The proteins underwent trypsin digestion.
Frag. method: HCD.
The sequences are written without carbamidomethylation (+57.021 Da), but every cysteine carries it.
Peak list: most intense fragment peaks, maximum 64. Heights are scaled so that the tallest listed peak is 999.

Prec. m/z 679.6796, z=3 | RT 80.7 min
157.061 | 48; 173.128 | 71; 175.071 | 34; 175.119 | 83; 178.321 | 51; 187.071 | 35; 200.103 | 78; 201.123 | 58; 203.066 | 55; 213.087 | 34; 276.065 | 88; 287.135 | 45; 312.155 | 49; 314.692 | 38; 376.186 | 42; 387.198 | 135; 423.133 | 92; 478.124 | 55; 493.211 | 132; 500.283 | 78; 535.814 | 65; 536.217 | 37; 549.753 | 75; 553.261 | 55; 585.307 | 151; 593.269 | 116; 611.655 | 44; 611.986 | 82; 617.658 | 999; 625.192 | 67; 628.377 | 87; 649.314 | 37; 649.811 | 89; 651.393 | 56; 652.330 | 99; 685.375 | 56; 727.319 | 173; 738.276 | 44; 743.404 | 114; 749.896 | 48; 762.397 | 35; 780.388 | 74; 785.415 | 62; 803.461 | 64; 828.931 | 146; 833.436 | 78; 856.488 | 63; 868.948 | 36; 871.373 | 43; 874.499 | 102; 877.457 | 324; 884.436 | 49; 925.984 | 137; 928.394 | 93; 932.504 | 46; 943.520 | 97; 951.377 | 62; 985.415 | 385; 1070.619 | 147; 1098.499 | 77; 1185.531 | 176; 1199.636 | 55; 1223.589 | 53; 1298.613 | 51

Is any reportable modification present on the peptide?
No modification to report.

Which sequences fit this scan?
ADPPSAEAVQQSLDKLPDR
Confidence: 0.99
Other possibilities: none

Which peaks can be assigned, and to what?
175.12 y1, 187.07 b2, 314.69 y5(2+), 387.20 y3, 500.28 y4, 553.26 int(PPSAEA), 585.31 y16(3+), 617.66 y17(3+), 628.38 y5, 685.38 y12(2+), 743.40 y6, 749.90 y13(2+), 785.42 y14(2+), 828.93 y15(2+), 856.49 y7, 868.95 y16-NH3(2+), 877.46 y16(2+), 925.98 y17(2+), 943.52 y8, 1199.64 y10